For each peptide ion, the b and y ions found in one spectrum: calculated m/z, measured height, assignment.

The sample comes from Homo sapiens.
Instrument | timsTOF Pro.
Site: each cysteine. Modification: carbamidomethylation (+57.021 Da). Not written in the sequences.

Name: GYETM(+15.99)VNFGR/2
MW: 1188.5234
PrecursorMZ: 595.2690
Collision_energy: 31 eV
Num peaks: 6
379.2088 999 y3
493.2518 845 y4
592.3202 661 y5
739.3556 415 y6
840.4033 415 y7
969.4459 753 y8

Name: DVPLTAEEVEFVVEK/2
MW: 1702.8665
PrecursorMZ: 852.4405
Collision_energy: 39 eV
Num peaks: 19
276.1554 405 y2
312.1554 773 b3
375.2238 933 y3
425.2395 452 b4
474.2922 999 y4
526.2872 396 b5
597.3243 94 b6
621.3607 801 y5
726.3668 650 b7
750.4033 481 y6
849.4716 349 y7
855.4094 311 b8
978.5142 471 y8
1083.5205 283 b10
1107.5569 254 y9
1178.5940 679 y10
1230.5889 113 b11
1279.6416 471 y11
1392.7257 94 y12

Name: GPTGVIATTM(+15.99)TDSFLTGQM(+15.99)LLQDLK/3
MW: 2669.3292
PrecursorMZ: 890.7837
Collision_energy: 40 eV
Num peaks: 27
256.1292 537 b3
260.1969 297 y2
313.1506 256 b4
375.2238 719 y3
412.2191 388 b5
502.7759 503 y8²⁺
503.2824 908 y4
525.3031 586 b6
531.2866 272 y9²⁺
581.8105 759 y10²⁺
596.3402 999 b7
616.3665 925 y5
697.3879 561 b8
729.4505 528 y6
755.4027 347 y13²⁺
798.4356 363 b9
876.4859 438 y7
945.4710 206 b10
987.4816 330 y17²⁺
1004.5445 83 y8
1046.5187 107 b11
1061.5659 743 y9
1073.5239 297 y19²⁺
1161.5457 545 b12
1162.6136 685 y10
1248.5776 198 b13
1395.6461 215 b14